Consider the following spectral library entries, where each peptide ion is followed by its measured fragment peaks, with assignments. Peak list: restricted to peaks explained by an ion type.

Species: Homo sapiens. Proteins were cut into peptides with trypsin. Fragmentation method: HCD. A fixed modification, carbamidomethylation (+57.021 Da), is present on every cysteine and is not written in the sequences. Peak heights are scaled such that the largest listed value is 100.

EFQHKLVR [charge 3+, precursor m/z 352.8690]
652.422, int 7 = y5
515.367, int 27 = y4
464.780, int 8 = y7^2 M+1
464.282, int 7 = y7^2
387.272, int 43 = y3
382.235, int 40 = y6-NH3^2
346.867, int 100 = precursor-H2O^3
326.717, int 49 = y5^2
309.857, int 8 = y7^3
274.188, int 39 = y2
259.108, int 9 = b2-H2O
258.187, int 8 = y4^2
249.674, int 13 = y4-NH3^2
249.124, int 6 = a2
175.119, int 23 = y1
120.081, int 34 = imm(F)
110.072, int 26 = imm(H)
Match confidence: almost certain

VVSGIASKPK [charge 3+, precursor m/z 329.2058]
787.468, int 14 = y8
700.437, int 21 = y7
643.414, int 10 = y6
530.331, int 100 = y5
512.321, int 6 = y5-H2O
459.293, int 33 = y4
443.773, int 24 = y9^2
434.767, int 6 = y9-H2O^2
394.238, int 77 = y8^2
385.233, int 5 = y8-H2O^2
372.263, int 5 = y3
350.722, int 12 = y7^2
322.211, int 16 = y6^2
265.669, int 5 = y5^2
258.145, int 18 = int. SGI
244.166, int 22 = y2
230.150, int 4 = y4^2
226.155, int 6 = y2-H2O
216.135, int 4 = int. SK
199.145, int 21 = b2
187.108, int 8 = int. VS
171.150, int 73 = a2
171.114, int 4 = int. GI
159.113, int 6 = int. VS-CO
145.061, int 5 = int. SG
143.118, int 7 = int. GI-CO
129.103, int 12 = y1-H2O
Match confidence: almost certain

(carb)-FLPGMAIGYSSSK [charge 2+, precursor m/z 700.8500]
1097.529, int 100 = y11
1000.476, int 50 = y10
943.449, int 21 = y9
812.412, int 49 = y8
741.381, int 36 = y7
628.291, int 56 = y6
571.268, int 12 = y5
549.267, int 71 = y11^2
470.243, int 14 = int. PGMAI
408.210, int 11 = y4
357.157, int 28 = int. PGMA
321.174, int 5 = y3
304.166, int 13 = b2
286.121, int 18 = int. PGM
234.145, int 5 = y2
191.081, int 67 = b1
163.086, int 52 = a1
155.081, int 20 = int. PG
136.076, int 4 = imm(Y)
129.102, int 5 = y1-H2O
120.081, int 29 = imm(F)
Match confidence: almost certain